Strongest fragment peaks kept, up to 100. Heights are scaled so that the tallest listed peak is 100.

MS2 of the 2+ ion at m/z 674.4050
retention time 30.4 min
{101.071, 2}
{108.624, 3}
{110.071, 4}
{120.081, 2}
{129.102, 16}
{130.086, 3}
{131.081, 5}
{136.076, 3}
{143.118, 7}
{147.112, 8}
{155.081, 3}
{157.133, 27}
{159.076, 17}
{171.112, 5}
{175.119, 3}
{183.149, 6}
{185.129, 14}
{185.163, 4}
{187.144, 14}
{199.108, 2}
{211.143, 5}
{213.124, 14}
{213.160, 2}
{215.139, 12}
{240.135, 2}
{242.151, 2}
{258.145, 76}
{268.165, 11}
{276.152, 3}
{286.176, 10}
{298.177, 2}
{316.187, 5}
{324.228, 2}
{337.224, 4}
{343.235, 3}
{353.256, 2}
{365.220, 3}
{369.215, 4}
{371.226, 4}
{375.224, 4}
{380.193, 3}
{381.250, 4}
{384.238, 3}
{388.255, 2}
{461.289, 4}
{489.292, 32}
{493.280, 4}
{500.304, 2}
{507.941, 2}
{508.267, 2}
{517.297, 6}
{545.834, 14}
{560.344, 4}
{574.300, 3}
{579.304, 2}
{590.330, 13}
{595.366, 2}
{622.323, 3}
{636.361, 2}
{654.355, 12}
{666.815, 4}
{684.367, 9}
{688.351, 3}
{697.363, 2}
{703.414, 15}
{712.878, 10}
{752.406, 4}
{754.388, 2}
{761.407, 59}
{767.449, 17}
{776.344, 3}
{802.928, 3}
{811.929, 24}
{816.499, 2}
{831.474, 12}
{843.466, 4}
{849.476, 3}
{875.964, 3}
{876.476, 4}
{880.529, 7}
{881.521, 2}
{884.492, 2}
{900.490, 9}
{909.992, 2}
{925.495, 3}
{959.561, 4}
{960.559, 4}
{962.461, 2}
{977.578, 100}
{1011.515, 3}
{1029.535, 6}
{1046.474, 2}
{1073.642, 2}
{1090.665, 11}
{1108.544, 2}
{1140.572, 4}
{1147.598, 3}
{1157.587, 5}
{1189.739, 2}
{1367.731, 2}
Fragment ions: 977.578 y8; 258.145 b3; 489.292 y8 2+; 767.449 y6; 159.076 b2; 129.102 y1-H2O; 703.414 int. PILHEI; 545.834 y9 2+; 590.330 int. PILHE; 654.355 y5; 1090.665 y9; 147.112 y1; 143.118 int. AV-CO; 880.529 y7; 183.149 int. LP-CO; 517.297 y4; 131.081 a2; 211.143 int. LP; 171.112 int. AV; 493.280 int. ILHE; 960.559 b9; 371.226 b4; 375.224 y6-H2O 2+; 461.289 int. PILH; 959.561 y8-H2O; 381.250 int. AVLP; 185.163 int. VL-CO; 110.071 immonium H; 130.086 y1-NH3; 343.235 a4; 380.193 int. LHE; 324.228 int. LPI; 1189.739 y10; 1073.642 b10; 101.071 immonium Q; 388.255 y3; 213.160 int. VL; 242.151 int. IQ; 240.135 b3-H2O; 595.366 y10 2+
Rank 1: SAVLPILHEIQK
Match confidence: 99%
PTMs: none | Chemical formula: C62H106N16O17 | Monoisotopic mass: 1346.7922 Da | Backbone bonds with an ion: 10 of 11 | Protein: NADH dehydrogenase (Ubiquinone) 24 kDa subunit (Amuc_1613, B2ULY9) | Residues: 51-62 | Species: Akkermansia muciniphila | Precursor neutral mass: 1346.795 Da
Probable second peptide in the scan: AITITPGPIQEGPWGKVEK/3 at m/z 674.37, with 185.129 b2; 286.176 b3; 560.344 y5; 900.490 y8; 1029.535 y9; 1157.587 y10; 1367.731 y12

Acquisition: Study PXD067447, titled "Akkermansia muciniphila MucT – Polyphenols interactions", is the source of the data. Taxonomy: Akkermansia muciniphila ATCC BAA-835. The sample: strain: MucT (ATCC BAA-835); material: cells; medium: basal medium; treatment: vehicle control; time: 12 h. The protease used was trypsin. How were the spectra acquired? On Orbitrap Exploris 480, using HCD.